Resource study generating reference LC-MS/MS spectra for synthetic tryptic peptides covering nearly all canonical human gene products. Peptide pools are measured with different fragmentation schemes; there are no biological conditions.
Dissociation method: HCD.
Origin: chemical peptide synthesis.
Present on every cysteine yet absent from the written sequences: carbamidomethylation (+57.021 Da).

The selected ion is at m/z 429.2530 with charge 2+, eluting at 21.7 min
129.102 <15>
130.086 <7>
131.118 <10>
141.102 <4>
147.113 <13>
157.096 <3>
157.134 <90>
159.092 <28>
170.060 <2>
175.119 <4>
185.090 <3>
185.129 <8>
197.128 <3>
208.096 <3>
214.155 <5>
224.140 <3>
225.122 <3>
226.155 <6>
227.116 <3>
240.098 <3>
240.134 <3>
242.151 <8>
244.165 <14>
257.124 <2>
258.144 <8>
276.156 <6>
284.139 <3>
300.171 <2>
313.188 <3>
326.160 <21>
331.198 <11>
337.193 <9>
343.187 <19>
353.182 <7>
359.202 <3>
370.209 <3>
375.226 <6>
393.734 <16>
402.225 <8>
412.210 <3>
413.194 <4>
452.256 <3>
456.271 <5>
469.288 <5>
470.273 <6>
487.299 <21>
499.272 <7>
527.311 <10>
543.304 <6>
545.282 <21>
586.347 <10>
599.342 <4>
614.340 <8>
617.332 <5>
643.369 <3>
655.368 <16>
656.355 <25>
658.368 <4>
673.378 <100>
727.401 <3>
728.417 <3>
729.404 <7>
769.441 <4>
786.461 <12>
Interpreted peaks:
mz,ion
147.113,y1 +K
244.165,y2 +P
331.198,y3 +S
487.299,y4 +R
673.378,y5 +W
337.193,y5^2+
786.461,y6 +L
393.734,y6^2+
185.129,b2 +AL
527.311,b4 +WR
614.340,b5 +S
129.102,y1-H2O
130.086,y1-NH3
226.155,y2-H2O
313.188,y3-H2O
469.288,y4-H2O
470.273,y4-NH3
655.368,y5-H2O
656.355,y5-NH3
769.441,y6-NH3
157.134,a2
586.347,a5
157.096,internal SP-CO
185.090,internal SP
300.171,internal LW
343.187,internal WR
456.271,internal LWR
543.304,internal LWRS
159.092,imm(W)
Proposed peptide: ALWRSPK, 99%
PTMs: none
Elemental formula: C40H64N12O9
Calculated monoisotopic mass: 856.4919 Da
Precursor mass error: -0.6 ppm
Intensity explained: 72%
Cleavages seen: 6 of 6
Neutral mass: 856.491 Da